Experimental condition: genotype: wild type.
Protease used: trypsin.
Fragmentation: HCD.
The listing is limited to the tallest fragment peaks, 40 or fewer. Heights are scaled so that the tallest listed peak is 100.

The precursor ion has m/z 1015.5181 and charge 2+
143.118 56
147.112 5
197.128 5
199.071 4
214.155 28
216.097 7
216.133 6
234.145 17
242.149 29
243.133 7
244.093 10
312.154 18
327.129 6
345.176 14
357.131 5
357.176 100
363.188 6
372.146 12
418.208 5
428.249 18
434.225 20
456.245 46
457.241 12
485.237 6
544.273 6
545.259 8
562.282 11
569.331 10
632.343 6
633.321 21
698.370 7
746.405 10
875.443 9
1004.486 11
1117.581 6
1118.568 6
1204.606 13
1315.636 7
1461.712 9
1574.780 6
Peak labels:
147.112 → y1
234.145 → y2
363.188 → y3
434.225 → y4
562.282 → y5
633.321 → y6
746.405 → y7
875.443 → y8
1004.486 → y9
1117.581 → y10
1204.606 → y11
1461.712 → y13
1574.780 → y14
242.149 → b2
357.176 → b3
456.245 → b4
569.331 → b5
698.370 → b6
216.133 → y2-H2O
345.176 → y3-H2O
544.273 → y5-H2O
545.259 → y5-NH3
1315.636 → y12-NH3
143.118 → a1
214.155 → a2
428.249 → a4
216.097 → int QS
243.133 → int LE
Sequence: [+57.0215]-LADVLEQSLEELAQAESK [75%]
Neutral mass: 2029.022 Da